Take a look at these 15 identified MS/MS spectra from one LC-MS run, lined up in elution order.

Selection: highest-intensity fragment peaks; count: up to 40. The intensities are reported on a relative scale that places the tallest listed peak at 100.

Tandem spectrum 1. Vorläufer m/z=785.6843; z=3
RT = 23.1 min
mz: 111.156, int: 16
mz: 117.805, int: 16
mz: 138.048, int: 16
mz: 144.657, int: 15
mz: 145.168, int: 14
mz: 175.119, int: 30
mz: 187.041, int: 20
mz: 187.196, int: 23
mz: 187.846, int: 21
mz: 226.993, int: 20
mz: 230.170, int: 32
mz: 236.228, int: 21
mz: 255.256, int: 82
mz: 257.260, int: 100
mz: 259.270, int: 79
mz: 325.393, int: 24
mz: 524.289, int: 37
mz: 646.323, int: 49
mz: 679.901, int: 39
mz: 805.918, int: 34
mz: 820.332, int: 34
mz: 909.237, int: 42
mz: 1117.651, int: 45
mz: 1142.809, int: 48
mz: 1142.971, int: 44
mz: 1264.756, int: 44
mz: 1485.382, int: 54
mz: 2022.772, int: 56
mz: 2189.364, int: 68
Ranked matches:
  (+229.16)-SEK(+229.16)EDEDEDEEEEER (confidence 0.90)
Monoisotopic mass: 2354.0287 Da | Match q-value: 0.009 | Protein's organism: Pisum sativum | Measured neutral mass: 2354.031 Da
Annotated peaks: 175.12: y1, 230.17: intact tag, 524.29: b5 2+, 646.32: b7 2+, 820.33: y6

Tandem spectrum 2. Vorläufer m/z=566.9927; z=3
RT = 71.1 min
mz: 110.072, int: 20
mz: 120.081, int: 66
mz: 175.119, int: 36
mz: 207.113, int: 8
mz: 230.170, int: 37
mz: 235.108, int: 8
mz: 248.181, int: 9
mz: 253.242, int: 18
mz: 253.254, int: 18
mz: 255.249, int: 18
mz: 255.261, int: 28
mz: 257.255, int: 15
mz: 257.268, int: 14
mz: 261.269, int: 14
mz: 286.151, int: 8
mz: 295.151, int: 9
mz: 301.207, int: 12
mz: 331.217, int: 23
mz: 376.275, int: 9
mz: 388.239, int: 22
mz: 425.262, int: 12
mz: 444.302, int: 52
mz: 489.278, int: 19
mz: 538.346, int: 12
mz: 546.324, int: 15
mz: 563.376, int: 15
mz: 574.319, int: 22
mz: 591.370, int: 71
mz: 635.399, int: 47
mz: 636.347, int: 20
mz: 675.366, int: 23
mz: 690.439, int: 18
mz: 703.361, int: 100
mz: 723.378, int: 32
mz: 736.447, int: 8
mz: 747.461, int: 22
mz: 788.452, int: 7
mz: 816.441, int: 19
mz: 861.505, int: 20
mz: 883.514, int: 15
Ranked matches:
  (+229.16)-ASWEIFTPLLHR (confidence 0.99)
Monoisotopic mass: 1697.9456 Da | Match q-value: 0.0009 | Protein's organism: Pisum sativum | Measured neutral mass: 1697.956 Da
Annotated peaks: 110.07: imm. H, 120.08: imm. F, 175.12: y1, 230.17: intact tag, 295.15: y2-NH3, 301.21: b1, 388.24: b2, 425.26: y3, 538.35: y4, 546.32: a3, 574.32: b3, 635.40: y5, 675.37: a4, 703.36: b4, 736.45: y6, 788.45: a5, 816.44: b5, 883.51: y7

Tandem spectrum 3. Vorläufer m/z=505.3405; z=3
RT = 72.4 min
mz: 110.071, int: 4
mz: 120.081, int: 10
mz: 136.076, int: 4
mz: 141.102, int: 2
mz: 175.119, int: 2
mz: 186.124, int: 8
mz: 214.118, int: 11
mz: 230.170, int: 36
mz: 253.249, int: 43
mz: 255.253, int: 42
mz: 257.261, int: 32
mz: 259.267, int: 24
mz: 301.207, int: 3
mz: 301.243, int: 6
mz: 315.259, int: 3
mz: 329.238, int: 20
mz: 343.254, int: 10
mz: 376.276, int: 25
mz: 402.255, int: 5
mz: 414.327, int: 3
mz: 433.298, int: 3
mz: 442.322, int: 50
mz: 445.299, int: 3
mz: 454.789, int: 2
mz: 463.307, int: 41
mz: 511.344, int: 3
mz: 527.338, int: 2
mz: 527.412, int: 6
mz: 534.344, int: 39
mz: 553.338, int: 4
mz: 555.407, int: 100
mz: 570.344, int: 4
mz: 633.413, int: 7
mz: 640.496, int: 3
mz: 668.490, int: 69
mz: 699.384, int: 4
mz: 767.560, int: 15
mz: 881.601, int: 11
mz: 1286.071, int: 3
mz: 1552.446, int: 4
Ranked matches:
  (+229.16)-VLLIVNVASK(+229.16) (confidence 0.99)
Monoisotopic mass: 1513.0009 Da | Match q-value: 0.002 | Measured neutral mass: 1513.000 Da
Annotated peaks: 186.12: int VN-CO, 214.12: int VN, 230.17: intact tag, 301.24: a1, 329.24: b1, 376.28: y1, 414.33: a2, 442.32: b2, 445.30: y2-H2O, 463.31: y2, 527.41: a3, 534.34: y3, 555.41: b3, 633.41: y4, 640.50: a4, 668.49: b4, 767.56: b5, 881.60: b6

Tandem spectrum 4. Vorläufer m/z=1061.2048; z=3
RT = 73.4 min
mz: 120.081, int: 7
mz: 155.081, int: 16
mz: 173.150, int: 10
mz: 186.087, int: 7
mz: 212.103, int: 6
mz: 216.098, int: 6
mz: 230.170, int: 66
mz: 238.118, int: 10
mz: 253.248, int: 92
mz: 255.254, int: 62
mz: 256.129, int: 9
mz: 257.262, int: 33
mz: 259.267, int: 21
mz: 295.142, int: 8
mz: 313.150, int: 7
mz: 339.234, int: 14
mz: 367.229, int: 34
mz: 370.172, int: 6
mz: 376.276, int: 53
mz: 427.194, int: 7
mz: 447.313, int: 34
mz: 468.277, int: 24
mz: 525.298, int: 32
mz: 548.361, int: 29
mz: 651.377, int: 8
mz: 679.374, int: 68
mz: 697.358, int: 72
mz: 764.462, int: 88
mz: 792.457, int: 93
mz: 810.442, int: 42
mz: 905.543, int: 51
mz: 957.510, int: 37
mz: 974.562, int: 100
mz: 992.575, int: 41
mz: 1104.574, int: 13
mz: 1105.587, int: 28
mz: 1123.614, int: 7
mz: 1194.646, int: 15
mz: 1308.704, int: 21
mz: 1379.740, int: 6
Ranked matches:
  [+229.1629]-HTGPGILSMANAGPGTNGSQFFIC[+45.9877]TAK[+229.1629] (confidence 0.90)
Protein's organism: Pisum sativum | Measured neutral mass: 3180.593 Da
Annotated peaks: 120.08: imm. F, 155.08: int GP, 186.09: int AN, 212.10: int GPG, 216.10: int TN, 230.17: intact tag, 238.12: int TGP-H2O, 256.13: int TGP, 295.14: int FF, 313.15: int TGPG, 339.23: a1, 367.23: b1, 370.17: int PGTN, 376.28: y1, 427.19: int PGTNG, 447.31: y2, 468.28: b2, 525.30: b3, 548.36: y3, 651.38: a5, 679.37: b5, 697.36: y4, 764.46: a6, 792.46: b6, 810.44: y5, 905.54: b7, 957.51: y6, 974.56: b8-H2O, 992.58: b8, 1104.57: y7, 1123.61: b9, 1194.65: b10, 1308.70: b11, 1379.74: b12

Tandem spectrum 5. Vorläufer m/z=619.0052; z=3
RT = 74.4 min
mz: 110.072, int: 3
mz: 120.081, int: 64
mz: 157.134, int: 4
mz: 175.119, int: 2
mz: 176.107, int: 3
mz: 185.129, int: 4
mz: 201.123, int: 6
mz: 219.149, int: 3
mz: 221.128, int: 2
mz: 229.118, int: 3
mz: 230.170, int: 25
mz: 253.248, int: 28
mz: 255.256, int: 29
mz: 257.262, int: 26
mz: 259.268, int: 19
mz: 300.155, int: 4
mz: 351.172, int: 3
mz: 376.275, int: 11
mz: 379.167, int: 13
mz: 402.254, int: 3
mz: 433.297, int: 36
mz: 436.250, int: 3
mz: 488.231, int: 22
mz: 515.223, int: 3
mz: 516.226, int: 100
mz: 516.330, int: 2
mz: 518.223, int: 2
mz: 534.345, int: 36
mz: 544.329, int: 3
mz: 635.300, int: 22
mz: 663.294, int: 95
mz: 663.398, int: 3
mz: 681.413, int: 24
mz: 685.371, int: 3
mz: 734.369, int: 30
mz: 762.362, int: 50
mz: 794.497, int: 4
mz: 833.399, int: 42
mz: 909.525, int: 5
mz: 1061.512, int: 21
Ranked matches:
  [+229.1629]-C[+45.9877]HFVAIDIFTGK[+229.1629] (confidence 0.90)
Measured neutral mass: 1853.994 Da
Annotated peaks: 110.07: imm. H, 120.08: imm. F, 157.13: int AI-CO, 185.13: int AI, 201.12: int ID-CO, 229.12: int ID, 230.17: intact tag, 300.16: int AID, 351.17: a1, 376.28: y1, 379.17: b1, 433.30: y2, 488.23: a2, 516.23: b2, 516.33: y3-H2O, 534.35: y3, 635.30: a3, 663.29: b3, 663.40: y4-H2O, 681.41: y4, 734.37: a4, 762.36: b4, 794.50: y5, 833.40: b5, 909.53: y6, 1061.51: b7

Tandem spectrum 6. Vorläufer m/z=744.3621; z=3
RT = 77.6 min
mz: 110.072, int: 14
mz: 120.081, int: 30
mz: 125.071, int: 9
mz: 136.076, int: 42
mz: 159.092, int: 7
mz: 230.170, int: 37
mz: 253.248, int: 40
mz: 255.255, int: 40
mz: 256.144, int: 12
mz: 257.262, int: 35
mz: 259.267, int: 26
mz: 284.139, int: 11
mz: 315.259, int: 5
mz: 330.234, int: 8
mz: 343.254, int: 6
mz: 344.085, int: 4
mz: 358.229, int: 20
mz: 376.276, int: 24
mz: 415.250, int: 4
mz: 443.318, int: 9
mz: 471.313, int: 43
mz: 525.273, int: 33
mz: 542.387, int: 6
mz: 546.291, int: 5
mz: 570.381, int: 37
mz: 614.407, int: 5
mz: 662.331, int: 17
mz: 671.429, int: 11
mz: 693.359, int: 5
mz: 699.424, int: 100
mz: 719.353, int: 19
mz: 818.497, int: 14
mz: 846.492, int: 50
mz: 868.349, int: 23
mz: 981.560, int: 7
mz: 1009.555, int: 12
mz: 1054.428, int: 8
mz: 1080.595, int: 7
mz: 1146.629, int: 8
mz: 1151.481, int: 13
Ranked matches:
  [+229.1629]-GALVEFYAPWC[+45.9877]GHC[+45.9877]K[+229.1629] (confidence 0.90)
Protein's organism: Pisum sativum | Measured neutral mass: 2230.064 Da
Annotated peaks: 110.07: imm. H, 120.08: imm. F, 136.08: imm. Y, 159.09: imm. W, 230.17: intact tag, 256.14: int PW-CO, 284.14: int PW, 330.23: a2, 344.09: int C[+45.9877]GH, 358.23: b2, 376.28: y1, 443.32: a3, 471.31: b3, 525.27: y2, 542.39: a4, 570.38: b4, 662.33: y3, 671.43: a5, 699.42: b5, 719.35: y4, 818.50: a6, 846.49: b6, 868.35: y5, 981.56: a7, 1009.56: b7, 1054.43: y6, 1080.60: b8, 1151.48: y7

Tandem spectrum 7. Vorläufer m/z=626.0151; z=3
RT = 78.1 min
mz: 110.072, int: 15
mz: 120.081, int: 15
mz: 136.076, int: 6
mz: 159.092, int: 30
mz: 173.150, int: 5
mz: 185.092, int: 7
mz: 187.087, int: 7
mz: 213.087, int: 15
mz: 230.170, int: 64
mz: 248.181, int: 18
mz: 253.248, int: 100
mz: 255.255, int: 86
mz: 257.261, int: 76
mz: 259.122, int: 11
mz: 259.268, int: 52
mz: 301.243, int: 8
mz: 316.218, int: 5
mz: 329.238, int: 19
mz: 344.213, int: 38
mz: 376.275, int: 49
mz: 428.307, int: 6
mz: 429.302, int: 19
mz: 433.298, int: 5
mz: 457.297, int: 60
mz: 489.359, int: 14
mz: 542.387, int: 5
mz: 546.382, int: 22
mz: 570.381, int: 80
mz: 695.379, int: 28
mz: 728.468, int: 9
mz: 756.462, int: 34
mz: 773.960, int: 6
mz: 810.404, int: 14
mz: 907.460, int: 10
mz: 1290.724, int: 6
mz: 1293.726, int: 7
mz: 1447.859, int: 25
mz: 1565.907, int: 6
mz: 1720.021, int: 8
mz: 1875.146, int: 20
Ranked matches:
  [+229.1629]-NILWVNPDC[+45.9877]GLK[+229.1629] (confidence 0.90)
Measured neutral mass: 1875.023 Da
Annotated peaks: 159.09: imm. W, 185.09: int PD-CO, 213.09: int PD, 230.17: intact tag, 316.22: a1, 344.21: b1, 376.28: y1, 429.30: a2, 457.30: b2, 489.36: y2, 542.39: a3, 546.38: y3, 570.38: b3, 695.38: y4, 728.47: a4, 756.46: b4, 810.40: y5, 907.46: y6

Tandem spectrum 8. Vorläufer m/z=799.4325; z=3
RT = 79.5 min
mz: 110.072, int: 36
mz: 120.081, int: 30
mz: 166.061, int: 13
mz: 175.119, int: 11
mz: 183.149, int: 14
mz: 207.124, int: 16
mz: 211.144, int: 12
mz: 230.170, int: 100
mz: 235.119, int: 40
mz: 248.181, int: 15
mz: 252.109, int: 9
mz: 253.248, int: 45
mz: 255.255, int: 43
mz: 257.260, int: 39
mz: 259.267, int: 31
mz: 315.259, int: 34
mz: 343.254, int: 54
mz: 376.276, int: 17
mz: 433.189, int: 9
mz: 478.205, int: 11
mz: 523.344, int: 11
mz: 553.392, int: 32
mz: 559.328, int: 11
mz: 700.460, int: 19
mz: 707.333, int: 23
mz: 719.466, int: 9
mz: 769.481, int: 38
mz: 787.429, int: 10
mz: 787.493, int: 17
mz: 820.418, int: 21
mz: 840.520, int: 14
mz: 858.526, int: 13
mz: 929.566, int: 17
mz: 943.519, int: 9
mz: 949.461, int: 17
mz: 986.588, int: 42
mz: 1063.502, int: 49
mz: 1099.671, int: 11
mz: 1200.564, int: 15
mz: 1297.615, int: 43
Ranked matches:
  [+229.1629]-IPLFSAAGLPHNEIAAQIC[+45.9877]R (confidence 0.90)
Measured neutral mass: 2395.276 Da
Annotated peaks: 110.07: imm. H, 120.08: imm. F, 175.12: y1, 183.15: int PL-CO, 207.12: int PH-CO, 211.14: int PL, 230.17: intact tag, 235.12: int PH, 252.11: int HN, 315.26: a1, 343.25: b1, 478.21: int PHNE, 553.39: b3, 700.46: b4, 707.33: y6, 769.48: b5-H2O, 787.49: b5, 820.42: y7, 840.52: b6-H2O, 858.53: b6, 929.57: b7, 949.46: y8, 986.59: b8, 1063.50: y9, 1099.67: b9, 1200.56: y10, 1297.62: y11

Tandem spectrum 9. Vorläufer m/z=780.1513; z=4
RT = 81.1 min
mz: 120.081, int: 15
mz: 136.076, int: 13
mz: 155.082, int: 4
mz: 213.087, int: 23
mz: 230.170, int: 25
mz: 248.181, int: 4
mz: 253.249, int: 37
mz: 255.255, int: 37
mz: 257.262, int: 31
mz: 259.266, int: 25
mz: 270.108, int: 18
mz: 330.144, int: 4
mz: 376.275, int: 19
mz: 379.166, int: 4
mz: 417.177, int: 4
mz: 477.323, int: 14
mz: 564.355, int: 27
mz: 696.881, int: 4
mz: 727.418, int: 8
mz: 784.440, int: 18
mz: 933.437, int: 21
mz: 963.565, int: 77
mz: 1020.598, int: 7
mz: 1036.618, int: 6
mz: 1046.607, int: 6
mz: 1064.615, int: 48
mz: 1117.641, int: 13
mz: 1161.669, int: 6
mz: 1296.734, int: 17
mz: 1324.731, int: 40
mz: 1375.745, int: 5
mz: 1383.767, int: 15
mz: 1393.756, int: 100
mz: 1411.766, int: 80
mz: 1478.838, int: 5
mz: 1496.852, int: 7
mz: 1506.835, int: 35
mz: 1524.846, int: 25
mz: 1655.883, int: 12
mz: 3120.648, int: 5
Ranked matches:
  [+229.1629]-K[+229.1629]FGGDTPYSIMFGPDIC[+45.9877]GYSTK[+229.1629] (confidence 0.90)
Protein's organism: Pisum sativum | Measured neutral mass: 3116.576 Da
Annotated peaks: 120.08: imm. F, 136.08: imm. Y, 155.08: int GP, 213.09: int PD, 230.17: intact tag, 270.11: int GPD, 376.28: y1, 417.18: int FGPD, 477.32: y2, 564.36: y3, 727.42: y4, 784.44: y5, 933.44: y6, 963.57: b5, 1036.62: a6, 1046.61: b6-H2O, 1064.62: b6, 1161.67: b7, 1296.73: a8, 1324.73: b8, 1383.77: a9, 1393.76: b9-H2O, 1411.77: b9, 1496.85: a10, 1506.84: b10-H2O, 1524.85: b10, 1655.88: b11

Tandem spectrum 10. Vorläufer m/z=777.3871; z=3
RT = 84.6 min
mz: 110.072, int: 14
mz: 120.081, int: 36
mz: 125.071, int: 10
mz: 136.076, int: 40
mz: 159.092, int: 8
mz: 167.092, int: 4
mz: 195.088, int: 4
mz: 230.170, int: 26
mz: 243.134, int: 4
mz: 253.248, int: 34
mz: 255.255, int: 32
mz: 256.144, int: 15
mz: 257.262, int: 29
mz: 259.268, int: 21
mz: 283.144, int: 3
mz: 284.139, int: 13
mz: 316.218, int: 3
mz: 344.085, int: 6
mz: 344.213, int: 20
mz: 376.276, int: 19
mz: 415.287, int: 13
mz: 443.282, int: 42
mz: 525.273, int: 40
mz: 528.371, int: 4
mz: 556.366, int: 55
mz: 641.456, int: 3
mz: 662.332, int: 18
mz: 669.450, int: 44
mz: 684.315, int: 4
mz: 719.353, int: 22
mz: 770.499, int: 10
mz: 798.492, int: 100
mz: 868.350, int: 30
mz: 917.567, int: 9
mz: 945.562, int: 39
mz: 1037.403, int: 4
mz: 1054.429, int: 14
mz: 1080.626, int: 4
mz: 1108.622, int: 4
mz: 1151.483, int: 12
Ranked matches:
  [+229.1629]-NVLLEFYAPWC[+45.9877]GHC[+45.9877]K[+229.1629] (confidence 0.90)
Measured neutral mass: 2329.139 Da
Annotated peaks: 110.07: imm. H, 120.08: imm. F, 136.08: imm. Y, 159.09: imm. W, 167.09: int GH-CO, 195.09: int GH, 230.17: intact tag, 243.13: int LE, 256.14: int PW-CO, 284.14: int PW, 316.22: a1, 344.09: int C[+45.9877]GH, 344.21: b1, 376.28: y1, 415.29: a2, 443.28: b2, 525.27: y2, 528.37: a3, 556.37: b3, 641.46: a4, 662.33: y3, 669.45: b4, 719.35: y4, 770.50: a5, 798.49: b5, 868.35: y5, 917.57: a6, 945.56: b6, 1037.40: y6-NH3, 1054.43: y6, 1080.63: a7, 1108.62: b7, 1151.48: y7

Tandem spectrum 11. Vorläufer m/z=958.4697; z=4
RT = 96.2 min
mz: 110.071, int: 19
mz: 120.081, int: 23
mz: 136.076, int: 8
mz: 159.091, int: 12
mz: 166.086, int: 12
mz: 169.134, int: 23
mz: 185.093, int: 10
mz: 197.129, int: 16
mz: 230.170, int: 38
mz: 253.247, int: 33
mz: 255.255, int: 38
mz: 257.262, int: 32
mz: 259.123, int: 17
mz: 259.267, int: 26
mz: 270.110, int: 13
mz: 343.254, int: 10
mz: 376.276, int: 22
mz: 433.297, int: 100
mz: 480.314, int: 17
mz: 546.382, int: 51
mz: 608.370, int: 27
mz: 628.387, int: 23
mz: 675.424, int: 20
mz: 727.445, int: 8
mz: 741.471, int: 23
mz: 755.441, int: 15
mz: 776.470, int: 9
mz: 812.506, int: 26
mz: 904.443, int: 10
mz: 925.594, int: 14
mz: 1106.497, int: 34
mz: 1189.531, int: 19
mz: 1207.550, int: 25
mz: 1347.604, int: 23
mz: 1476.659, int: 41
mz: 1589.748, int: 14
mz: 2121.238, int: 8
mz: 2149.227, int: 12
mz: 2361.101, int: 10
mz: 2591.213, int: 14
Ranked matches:
  [+229.1629]-LHQFC[+45.9877]SDTWTILFSHPGDFTPVC[+45.9877]TTELGK[+229.1629] (confidence 0.90)
Protein's organism: Pisum sativum | Measured neutral mass: 3829.850 Da
Annotated peaks: 110.07: imm. H, 120.08: imm. F, 159.09: imm. W, 169.13: int PV-CO, 197.13: int PV, 230.17: intact tag, 270.11: int PGD, 343.25: b1, 376.28: y1, 433.30: y2, 480.31: b2, 546.38: y3, 608.37: b3, 675.42: y4, 727.45: a4, 755.44: b4, 776.47: y5, 904.44: b5, 1106.50: b7, 1189.53: b8-H2O, 1207.55: b8, 1476.66: b10-H2O, 1589.75: b11-H2O, 2361.10: b18, 2591.21: b20-H2O

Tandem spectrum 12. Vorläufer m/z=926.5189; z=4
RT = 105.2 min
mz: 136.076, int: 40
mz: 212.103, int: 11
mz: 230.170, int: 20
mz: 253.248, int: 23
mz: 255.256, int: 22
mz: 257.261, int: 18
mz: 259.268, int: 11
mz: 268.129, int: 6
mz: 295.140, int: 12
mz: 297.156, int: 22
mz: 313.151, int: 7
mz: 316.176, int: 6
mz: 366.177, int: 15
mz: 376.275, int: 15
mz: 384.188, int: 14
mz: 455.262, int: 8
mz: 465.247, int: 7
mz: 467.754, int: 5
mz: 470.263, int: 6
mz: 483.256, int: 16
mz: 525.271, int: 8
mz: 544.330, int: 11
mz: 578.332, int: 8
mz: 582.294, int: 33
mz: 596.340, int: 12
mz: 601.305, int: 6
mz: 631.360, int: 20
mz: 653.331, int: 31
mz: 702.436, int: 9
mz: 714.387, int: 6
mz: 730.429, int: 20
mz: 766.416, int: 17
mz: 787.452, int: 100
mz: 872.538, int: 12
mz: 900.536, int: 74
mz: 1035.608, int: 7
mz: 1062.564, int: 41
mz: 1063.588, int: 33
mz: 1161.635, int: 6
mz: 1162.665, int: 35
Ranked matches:
  [+229.1629]-SINSVGLYVPGGTAVLPSTALMLAVPAQIAGC[+45.9877]K[+229.1629] (confidence 0.90)
Protein's organism: Pisum sativum | Measured neutral mass: 3702.046 Da
Annotated peaks: 136.08: imm. Y, 212.10: int PGG, 230.17: intact tag, 297.16: int PAQ, 313.15: int PGGT, 376.28: y1, 384.19: int PGGTA, 470.26: int PSTAL, 483.26: y7 2+, 525.27: y2, 544.33: b3, 582.29: y3, 601.31: int PSTALM, 631.36: b4, 653.33: y4, 702.44: a5, 730.43: b5, 766.42: y5, 787.45: b6, 872.54: a7, 900.54: b7, 1035.61: a8, 1062.56: y8, 1063.59: b8, 1161.64: y9, 1162.67: b9

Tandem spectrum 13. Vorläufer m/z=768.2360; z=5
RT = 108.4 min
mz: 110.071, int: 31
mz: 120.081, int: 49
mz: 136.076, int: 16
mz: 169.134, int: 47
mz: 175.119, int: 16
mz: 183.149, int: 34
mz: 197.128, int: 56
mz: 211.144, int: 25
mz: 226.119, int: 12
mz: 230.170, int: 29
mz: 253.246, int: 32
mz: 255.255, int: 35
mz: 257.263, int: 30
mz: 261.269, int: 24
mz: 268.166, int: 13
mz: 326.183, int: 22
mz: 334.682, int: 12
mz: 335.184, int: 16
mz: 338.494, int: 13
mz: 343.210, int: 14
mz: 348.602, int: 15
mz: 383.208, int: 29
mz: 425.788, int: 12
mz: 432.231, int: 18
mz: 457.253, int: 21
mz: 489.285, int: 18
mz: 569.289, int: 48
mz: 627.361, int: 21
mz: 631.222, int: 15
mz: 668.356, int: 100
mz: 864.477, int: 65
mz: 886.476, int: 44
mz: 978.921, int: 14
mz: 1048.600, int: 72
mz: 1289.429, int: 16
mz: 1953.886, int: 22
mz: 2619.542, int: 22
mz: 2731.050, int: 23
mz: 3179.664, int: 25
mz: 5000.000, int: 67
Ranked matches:
  (+229.16)-DSHVPVLAPLPIGFAVFMVHLATIPVTGTGINPAR (confidence 0.90)
Monoisotopic mass: 3836.1378 Da | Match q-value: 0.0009 | Measured neutral mass: 3836.144 Da
Annotated peaks: 110.07: imm. H, 120.08: imm. F, 169.13: int VP-CO, 175.12: y1, 183.15: int PL-CO, 197.13: int VP, 211.14: int PL, 230.17: intact tag, 268.17: int PIG, 326.18: y3-NH3, 334.68: b4 2+, 343.21: y3, 383.21: b5 2+, 432.23: b2, 457.25: y4, 489.29: b7 2+, 569.29: b3, 627.36: y6, 668.36: b4, 864.48: b6, 886.48: y9, 1048.60: b8

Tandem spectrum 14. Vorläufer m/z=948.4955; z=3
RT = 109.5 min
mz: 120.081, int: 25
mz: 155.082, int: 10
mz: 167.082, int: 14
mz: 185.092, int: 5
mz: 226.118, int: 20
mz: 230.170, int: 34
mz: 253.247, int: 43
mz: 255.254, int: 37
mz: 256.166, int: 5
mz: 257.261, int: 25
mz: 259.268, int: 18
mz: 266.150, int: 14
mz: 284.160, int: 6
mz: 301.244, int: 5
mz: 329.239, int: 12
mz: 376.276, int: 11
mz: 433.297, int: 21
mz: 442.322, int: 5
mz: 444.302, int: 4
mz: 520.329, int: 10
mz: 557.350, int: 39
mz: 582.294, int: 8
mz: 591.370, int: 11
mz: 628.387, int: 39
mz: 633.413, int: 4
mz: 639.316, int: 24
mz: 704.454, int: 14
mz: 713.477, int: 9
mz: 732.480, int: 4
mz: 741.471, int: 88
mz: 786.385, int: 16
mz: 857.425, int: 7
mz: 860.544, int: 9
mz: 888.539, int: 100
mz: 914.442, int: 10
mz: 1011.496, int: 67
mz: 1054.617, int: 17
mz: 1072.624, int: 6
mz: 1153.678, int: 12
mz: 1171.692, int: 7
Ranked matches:
  [+229.1629]-VLDALFPSVLGGTC[+45.9877]AIPGAFGC[+45.9877]GK[+229.1629] (confidence 0.90)
Protein's organism: Pisum sativum | Measured neutral mass: 2842.465 Da
Annotated peaks: 120.08: imm. F, 155.08: int PG, 167.08: int PS-H2O, 185.09: int PS, 226.12: int PGA, 230.17: intact tag, 266.15: int PSV-H2O, 284.16: int PSV, 301.24: a1, 329.24: b1, 376.28: y1, 433.30: y2, 442.32: b2, 557.35: b3, 582.29: y3, 628.39: b4, 639.32: y4, 713.48: a5, 741.47: b5, 786.39: y5, 857.43: y6, 860.54: a6, 888.54: b6, 914.44: y7, 1011.50: y8, 1054.62: b8-H2O, 1072.62: b8, 1153.68: b9-H2O, 1171.69: b9

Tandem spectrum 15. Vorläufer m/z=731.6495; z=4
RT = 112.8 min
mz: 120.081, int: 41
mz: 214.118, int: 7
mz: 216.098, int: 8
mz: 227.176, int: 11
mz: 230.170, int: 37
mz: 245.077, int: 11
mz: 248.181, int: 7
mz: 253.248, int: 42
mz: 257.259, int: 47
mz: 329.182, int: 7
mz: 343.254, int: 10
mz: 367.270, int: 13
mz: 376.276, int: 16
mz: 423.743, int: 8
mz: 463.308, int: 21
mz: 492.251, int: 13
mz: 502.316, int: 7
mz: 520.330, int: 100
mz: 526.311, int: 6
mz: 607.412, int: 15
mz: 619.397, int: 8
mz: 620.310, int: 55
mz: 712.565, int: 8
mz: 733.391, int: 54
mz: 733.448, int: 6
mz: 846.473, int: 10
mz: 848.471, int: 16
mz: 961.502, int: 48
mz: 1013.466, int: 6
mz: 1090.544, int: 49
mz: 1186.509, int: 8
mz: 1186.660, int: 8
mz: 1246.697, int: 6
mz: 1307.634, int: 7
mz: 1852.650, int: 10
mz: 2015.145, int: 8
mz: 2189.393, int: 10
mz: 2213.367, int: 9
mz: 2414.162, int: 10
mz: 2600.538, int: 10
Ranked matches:
  [+229.1629]-LC[+45.9877]QLLDEFSQILIVNADNVGSK[+229.1629] (confidence 0.90)
Protein's organism: Pisum sativum | Measured neutral mass: 2922.569 Da
Annotated peaks: 120.08: imm. F, 214.12: int VN, 216.10: int SQ, 227.18: int LL, 230.17: intact tag, 245.08: int DE, 329.18: int SQI, 343.25: b1, 376.28: y1, 463.31: y2, 492.25: b2, 502.32: y3-H2O, 520.33: y3, 619.40: y4, 620.31: b3, 733.39: b4, 733.45: y5, 846.47: b5, 848.47: y6, 961.50: b6, 1090.54: b7, 1307.63: b9-NH3

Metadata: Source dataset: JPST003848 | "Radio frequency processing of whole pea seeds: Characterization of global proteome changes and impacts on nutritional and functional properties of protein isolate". Sample: Lathyrus oleraceus subsp. oleraceus. Experimental condition: material: seed protein isolate. For digestion, trypsin was used. MS instrument: Q Exactive.